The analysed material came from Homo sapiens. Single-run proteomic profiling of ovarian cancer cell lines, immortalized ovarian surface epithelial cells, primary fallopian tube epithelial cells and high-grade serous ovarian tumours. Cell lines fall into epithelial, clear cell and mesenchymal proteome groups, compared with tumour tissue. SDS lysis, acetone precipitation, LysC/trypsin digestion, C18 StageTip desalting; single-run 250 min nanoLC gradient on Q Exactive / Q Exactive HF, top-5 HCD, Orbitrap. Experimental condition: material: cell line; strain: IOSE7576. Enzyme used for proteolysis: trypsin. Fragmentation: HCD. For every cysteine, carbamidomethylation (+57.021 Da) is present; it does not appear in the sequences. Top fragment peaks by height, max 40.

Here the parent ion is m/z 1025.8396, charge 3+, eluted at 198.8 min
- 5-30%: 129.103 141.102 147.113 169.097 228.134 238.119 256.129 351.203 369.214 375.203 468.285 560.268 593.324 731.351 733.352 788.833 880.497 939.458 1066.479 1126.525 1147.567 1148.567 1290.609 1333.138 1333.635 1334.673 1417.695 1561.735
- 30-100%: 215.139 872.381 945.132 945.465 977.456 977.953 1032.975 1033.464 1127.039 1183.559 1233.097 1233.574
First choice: ELPASLVNGLQPLPAHQEN(deam)GFSTNGPSGDK
Probability: 0.80
Alternatives: ELPASLVNGLQPLPAHQ(deam)ENGFSTNGPSGDK (confidence 0.10)
Same sequence; the site is what is uncertain.
From protein: MAP7 domain-containing protein 1 (MAP7D1, Q3KQU3)
Residues: 779-808
Species: Homo sapiens
Neutral mass: 3074.497 Da
Peak assignments (best match): 147.113 = y1 | 560.268 = y6 | 1066.479 = y11 | 872.381 = y17 2+ | 977.456 = y19 2+ | 1126.525 = y22 2+ | 1183.559 = y23 2+ | 1233.097 = y24 2+ | 1333.138 = y26 2+ | 945.132 = y28 3+ | 129.103 = y1-H2O | 1032.975 = y20-NH3 2+ | 593.324 = b6-H2O | 215.139 = a2 | 238.119 = PAS-H2O internal | 256.129 = PAS internal | 369.214 = LPAS internal | 468.285 = PASLV internal | 945.465 = y28 3+ M+1 | 977.953 = y19 2+ M+1 | 1333.635 = y26 2+ M+1